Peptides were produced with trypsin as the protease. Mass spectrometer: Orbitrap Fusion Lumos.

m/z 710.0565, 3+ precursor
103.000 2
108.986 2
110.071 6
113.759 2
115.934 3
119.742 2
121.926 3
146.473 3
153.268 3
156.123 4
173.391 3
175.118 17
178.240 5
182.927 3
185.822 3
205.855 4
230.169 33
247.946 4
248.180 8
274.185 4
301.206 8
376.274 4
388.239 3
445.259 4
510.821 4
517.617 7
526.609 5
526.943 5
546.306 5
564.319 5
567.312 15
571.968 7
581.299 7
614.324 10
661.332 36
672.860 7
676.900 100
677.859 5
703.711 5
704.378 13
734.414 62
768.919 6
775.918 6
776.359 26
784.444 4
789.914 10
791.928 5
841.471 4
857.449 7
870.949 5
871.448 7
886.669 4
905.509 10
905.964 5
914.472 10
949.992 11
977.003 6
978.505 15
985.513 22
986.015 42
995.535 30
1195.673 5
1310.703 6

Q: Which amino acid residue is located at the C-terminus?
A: Arginine, R.

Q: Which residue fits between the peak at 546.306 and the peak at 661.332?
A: The match is asparagine (N) with deamidation: gap 115.026, residue mass 115.027.

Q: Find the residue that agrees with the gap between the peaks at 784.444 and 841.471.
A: The gap amounts to 57.027; the matching residue is glycine (G) at residue mass 57.021.

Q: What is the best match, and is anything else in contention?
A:
- [TMT6plex]-ASGTN[Deamidated]DK[TMT6plex]PGGPHYVLR, probability 0.99

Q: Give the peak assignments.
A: 676.90 y10^2 | 734.41 y11^2 | 661.33 b5 | 230.17 intact tag | 995.54 y9 | 776.36 b6 | 175.12 y1 | 567.31 b7^2 | 978.51 y9-17 | 704.38 parent-17^3 | 789.91 b12^2 | 914.47 y15^2 | 301.21 b1 | 672.86 b10^2 | 871.45 b13^2 | 110.07 imm H | 791.93 y12^2 | 546.31 b4 | 905.96 y15-17^2 | 784.44 y6 | 841.47 y7 | 445.26 b3 | 388.24 b2